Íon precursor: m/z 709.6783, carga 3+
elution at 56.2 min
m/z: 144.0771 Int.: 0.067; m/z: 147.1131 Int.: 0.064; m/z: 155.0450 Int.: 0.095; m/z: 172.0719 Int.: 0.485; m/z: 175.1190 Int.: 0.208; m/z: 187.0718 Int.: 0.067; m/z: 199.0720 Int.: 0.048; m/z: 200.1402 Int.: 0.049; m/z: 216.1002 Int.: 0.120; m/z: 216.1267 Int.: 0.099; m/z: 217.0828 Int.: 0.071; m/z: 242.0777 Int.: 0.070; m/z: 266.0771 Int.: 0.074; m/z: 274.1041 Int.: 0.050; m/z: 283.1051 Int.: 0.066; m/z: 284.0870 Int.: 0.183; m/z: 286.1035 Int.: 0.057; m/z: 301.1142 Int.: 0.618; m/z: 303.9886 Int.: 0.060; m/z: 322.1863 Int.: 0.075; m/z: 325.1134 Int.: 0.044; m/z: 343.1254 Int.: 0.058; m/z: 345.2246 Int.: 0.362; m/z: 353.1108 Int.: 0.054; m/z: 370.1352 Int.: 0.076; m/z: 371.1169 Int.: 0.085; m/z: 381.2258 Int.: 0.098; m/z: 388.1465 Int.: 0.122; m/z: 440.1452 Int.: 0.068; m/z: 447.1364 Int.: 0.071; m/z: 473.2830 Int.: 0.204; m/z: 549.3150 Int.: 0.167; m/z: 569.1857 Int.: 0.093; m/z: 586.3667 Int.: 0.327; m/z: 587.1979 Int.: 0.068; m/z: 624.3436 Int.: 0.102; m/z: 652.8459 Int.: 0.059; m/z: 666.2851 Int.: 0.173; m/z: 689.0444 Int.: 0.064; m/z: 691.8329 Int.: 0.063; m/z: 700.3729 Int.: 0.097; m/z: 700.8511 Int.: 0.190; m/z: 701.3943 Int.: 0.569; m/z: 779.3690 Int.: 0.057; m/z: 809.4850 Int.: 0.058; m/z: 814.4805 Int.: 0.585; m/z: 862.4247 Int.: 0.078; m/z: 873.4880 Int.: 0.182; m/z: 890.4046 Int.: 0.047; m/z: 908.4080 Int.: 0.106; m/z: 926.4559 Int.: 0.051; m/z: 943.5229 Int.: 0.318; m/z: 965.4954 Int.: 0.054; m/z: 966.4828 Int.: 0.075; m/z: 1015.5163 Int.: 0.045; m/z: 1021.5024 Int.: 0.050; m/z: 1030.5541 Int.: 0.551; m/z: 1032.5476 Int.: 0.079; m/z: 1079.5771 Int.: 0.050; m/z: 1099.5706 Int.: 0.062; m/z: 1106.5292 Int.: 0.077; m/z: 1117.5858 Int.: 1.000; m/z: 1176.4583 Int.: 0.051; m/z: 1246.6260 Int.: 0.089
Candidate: ALHPLLEDGC[Carbamidomethyl]IEDDPAPHK (prob. 90%)
Calculated monoisotopic mass: 2126.0103 Da
Error: +1.3 ppm
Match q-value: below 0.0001
Precursor neutral mass: 2126.013 Da
Order not fixed by the main ion series: A1-H3, P4-C10, P15-A16, P17-H18
Peak identities:
m/z: 144.0771 Int.: 0.067 <?>; m/z: 147.1131 Int.: 0.064 <y1>; m/z: 155.0450 Int.: 0.095 <?>; m/z: 172.0719 Int.: 0.485 <?>; m/z: 175.1190 Int.: 0.208 <?>; m/z: 187.0718 Int.: 0.067 <?>; m/z: 199.0720 Int.: 0.048 <?>; m/z: 200.1402 Int.: 0.049 <?>; m/z: 216.1002 Int.: 0.120 <?>; m/z: 216.1267 Int.: 0.099 <?>; m/z: 217.0828 Int.: 0.071 <?>; m/z: 242.0777 Int.: 0.070 <?>; m/z: 266.0771 Int.: 0.074 <?>; m/z: 274.1041 Int.: 0.050 <?>; m/z: 283.1051 Int.: 0.066 <?>; m/z: 284.0870 Int.: 0.183 <?>; m/z: 286.1035 Int.: 0.057 <?>; m/z: 301.1142 Int.: 0.618 <?>; m/z: 303.9886 Int.: 0.060 <?>; m/z: 322.1863 Int.: 0.075 <b3>; m/z: 325.1134 Int.: 0.044 <?>; m/z: 343.1254 Int.: 0.058 <?>; m/z: 345.2246 Int.: 0.362 <?>; m/z: 353.1108 Int.: 0.054 <?>; m/z: 370.1352 Int.: 0.076 <?>; m/z: 371.1169 Int.: 0.085 <?>; m/z: 381.2258 Int.: 0.098 <y3>; m/z: 388.1465 Int.: 0.122 <?>; m/z: 440.1452 Int.: 0.068 <?>; m/z: 447.1364 Int.: 0.071 <?>; m/z: 473.2830 Int.: 0.204 <?>; m/z: 549.3150 Int.: 0.167 <y5>; m/z: 569.1857 Int.: 0.093 <?>; m/z: 586.3667 Int.: 0.327 <?>; m/z: 587.1979 Int.: 0.068 <?>; m/z: 624.3436 Int.: 0.102 <?>; m/z: 652.8459 Int.: 0.059 <?>; m/z: 666.2851 Int.: 0.173 <?>; m/z: 689.0444 Int.: 0.064 <?>; m/z: 691.8329 Int.: 0.063 <?>; m/z: 700.3729 Int.: 0.097 <?>; m/z: 700.8511 Int.: 0.190 <?>; m/z: 701.3943 Int.: 0.569 <?>; m/z: 779.3690 Int.: 0.057 <y7>; m/z: 809.4850 Int.: 0.058 <?>; m/z: 814.4805 Int.: 0.585 <?>; m/z: 862.4247 Int.: 0.078 <?>; m/z: 873.4880 Int.: 0.182 <?>; m/z: 890.4046 Int.: 0.047 <y8-H2O>; m/z: 908.4080 Int.: 0.106 <y8>; m/z: 926.4559 Int.: 0.051 <?>; m/z: 943.5229 Int.: 0.318 <?>; m/z: 965.4954 Int.: 0.054 <?>; m/z: 966.4828 Int.: 0.075 <?>; m/z: 1015.5163 Int.: 0.045 <?>; m/z: 1021.5024 Int.: 0.050 <y9>; m/z: 1030.5541 Int.: 0.551 <?>; m/z: 1032.5476 Int.: 0.079 <?>; m/z: 1079.5771 Int.: 0.050 <?>; m/z: 1099.5706 Int.: 0.062 <?>; m/z: 1106.5292 Int.: 0.077 <b10>; m/z: 1117.5858 Int.: 1.000 <?>; m/z: 1176.4583 Int.: 0.051 <?>; m/z: 1246.6260 Int.: 0.089 <?>

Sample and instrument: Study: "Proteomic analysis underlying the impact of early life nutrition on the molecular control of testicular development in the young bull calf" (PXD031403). The sample was obtained from Bos taurus. The sample: material: testes parenchyma. The peptides come from proteins digested with trypsin. MS instrument: Q Exactive | fragmentation: HCD.